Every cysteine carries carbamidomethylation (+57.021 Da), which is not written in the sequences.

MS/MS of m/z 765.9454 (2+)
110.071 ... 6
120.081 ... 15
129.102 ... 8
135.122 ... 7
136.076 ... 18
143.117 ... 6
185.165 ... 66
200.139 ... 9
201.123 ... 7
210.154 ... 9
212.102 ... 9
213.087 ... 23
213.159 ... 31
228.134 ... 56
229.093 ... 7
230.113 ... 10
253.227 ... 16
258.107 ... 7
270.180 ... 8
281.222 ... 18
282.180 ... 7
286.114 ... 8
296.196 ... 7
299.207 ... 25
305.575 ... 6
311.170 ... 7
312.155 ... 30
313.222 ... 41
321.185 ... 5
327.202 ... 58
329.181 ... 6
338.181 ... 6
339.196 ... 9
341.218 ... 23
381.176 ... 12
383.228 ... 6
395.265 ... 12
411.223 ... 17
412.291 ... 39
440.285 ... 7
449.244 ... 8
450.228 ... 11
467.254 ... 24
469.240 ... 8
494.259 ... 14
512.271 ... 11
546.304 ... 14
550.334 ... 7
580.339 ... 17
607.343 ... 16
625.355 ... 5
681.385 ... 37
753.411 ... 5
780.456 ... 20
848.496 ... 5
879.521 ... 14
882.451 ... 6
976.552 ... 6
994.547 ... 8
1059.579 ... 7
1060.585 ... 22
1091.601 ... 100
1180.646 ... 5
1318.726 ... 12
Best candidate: VLGGLPDVVTIQEGK(+6)
Estimated confidence: high
Competing matches: none found
Molecular formula: C62[13C]6H117N17O22
Calculated monoisotopic mass: 1529.8760 Da
Precursor error: +0.1 ppm
Backbone bonds with an ion: 12 of 14
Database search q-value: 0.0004
Protein match: Myomesin-1 (Myom1, Q62234)
Protein positions: 1556-1570
Marked peaks:
135.12	y1-H2O
185.17	a2
201.12	VT internal
210.15	y2
213.09	PD internal
213.16	b2
228.13	LGG internal
230.11	QE-CO internal
258.11	QE internal
270.18	b3
299.21	a4
312.16	PDV internal
321.19	y3-H2O
327.20	b4
339.20	y3
341.22	LGGL internal
411.22	PDVV internal
412.29	a5
440.29	b5
449.24	y4-H2O
450.23	y4-NH3
467.25	y4
512.27	PDVVT internal
546.30	y10^2
580.34	y5
625.36	PDVVTI internal
681.39	y6
780.46	y7
879.52	y8
994.55	y9
1091.60	y10
1318.73	y13

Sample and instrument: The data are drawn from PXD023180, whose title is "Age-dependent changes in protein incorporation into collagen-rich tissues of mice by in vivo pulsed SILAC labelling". Sample species: Mus musculus. Sample details: treatment: pulsed SILAC heavy lysine diet. Protease for the digest: trypsin. Fragmentation was carried out by HCD.